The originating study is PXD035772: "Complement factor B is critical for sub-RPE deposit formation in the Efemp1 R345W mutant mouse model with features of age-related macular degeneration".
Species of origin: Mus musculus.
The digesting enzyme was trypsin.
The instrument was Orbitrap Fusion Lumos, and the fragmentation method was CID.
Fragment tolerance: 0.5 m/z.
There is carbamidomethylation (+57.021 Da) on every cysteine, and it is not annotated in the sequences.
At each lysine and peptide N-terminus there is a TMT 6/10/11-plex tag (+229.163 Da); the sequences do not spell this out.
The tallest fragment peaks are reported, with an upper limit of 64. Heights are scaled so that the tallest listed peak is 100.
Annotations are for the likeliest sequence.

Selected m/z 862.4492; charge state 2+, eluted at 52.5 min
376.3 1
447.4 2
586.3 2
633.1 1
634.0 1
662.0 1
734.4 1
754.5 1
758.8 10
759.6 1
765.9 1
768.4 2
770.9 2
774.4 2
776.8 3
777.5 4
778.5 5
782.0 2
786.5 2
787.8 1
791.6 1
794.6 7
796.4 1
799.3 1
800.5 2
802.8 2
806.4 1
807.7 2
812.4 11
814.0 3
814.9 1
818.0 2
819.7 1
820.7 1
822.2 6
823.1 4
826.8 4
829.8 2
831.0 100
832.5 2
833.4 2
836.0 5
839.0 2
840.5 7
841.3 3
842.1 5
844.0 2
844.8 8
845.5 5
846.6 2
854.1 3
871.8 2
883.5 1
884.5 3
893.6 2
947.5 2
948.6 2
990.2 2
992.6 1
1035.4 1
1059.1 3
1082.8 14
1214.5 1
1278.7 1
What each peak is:
  777.5 y5
  832.5 b5
  947.5 b6
Peptide: VQEM[+15.9949]VDSNEAK
Est. probability: 90%
Modified residues: oxidation on M4 | Elemental formula: C66[13C]8H124N16[15N]2O26S | Monoisotopic mass: 1722.8864 Da | Precursor error: -1.5 ppm | Matched intensity: 3% | Bond coverage: 2 of 10 | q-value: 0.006 | From protein: GTPase-activating protein and VPS9 domain-containing protein 1 (Gapvd1, Q6PAR5) | Residues: 247-257 | Observed mass: 1722.884 Da | Order not fixed by the main ion series: V1-V5, S7-K11